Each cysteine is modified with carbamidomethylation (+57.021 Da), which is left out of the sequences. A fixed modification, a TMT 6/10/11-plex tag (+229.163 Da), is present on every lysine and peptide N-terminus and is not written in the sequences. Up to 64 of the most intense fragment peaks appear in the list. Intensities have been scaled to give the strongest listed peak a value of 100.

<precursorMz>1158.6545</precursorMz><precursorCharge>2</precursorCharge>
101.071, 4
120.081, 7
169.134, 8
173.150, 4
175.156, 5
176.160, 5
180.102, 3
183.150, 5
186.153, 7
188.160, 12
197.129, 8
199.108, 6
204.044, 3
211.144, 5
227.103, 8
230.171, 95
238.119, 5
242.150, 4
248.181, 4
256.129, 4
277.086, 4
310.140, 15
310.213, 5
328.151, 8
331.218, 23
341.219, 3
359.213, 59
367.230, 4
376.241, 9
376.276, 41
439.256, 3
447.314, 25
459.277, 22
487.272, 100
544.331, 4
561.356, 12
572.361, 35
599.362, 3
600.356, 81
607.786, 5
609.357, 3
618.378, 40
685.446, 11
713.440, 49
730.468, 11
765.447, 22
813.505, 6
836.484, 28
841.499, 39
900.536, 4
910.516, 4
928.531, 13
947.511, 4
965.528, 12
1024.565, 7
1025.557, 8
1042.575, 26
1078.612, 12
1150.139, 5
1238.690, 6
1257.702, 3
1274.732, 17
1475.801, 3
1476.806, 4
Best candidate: EQLLQSNPVLEAFGNAK 99%
Modifications: only the fixed ones
Theoretical neutral mass: 2315.2891 Da
Share of listed intensity explained: 86%
Cleavages seen: 15 of 16
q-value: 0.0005
Precursor neutral mass: 2315.294 Da
Peak annotations: 101.071 (Q immonium), 120.081 (F immonium), 169.134 (int PV-CO), 197.129 (int PV), 230.171 (cleaved tag), 242.150 (int QL), 310.213 (int PVL), 331.218 (a1), 359.213 (b1), 376.276 (y1), 439.256 (int PVLE), 447.314 (y2), 459.277 (a2), 487.272 (b2), 544.331 (y3-NH3), 561.356 (y3), 572.361 (a3), 600.356 (b3), 618.378 (y4), 685.446 (a4), 713.440 (b4), 765.447 (y5), 813.505 (a5), 836.484 (y6), 841.499 (b5), 900.536 (a6), 910.516 (b6-H2O), 928.531 (b6), 947.511 (y7-H2O), 965.528 (y7), 1024.565 (b7-H2O), 1025.557 (b7-NH3), 1042.575 (b7), 1078.612 (y8), 1150.139 (parent-NH3++), 1238.690 (b9), 1257.702 (y10-NH3), 1274.732 (y10), 1475.801 (y12), 1476.806 (y12 13C)

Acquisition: The sample analysed here came from Mus musculus. Sample conditions: strain: C57BL/6 background; material: tibialis anterior muscle; health: mixed: healthy and Duchenne muscular dystrophy models; multiplexed genotypes: wild type, mdx, mdx52 (3 mice each); fraction: IEF fraction 47. Digestion of the proteins employed trypsin. Which instrument and fragmentation? Q Exactive and HCD.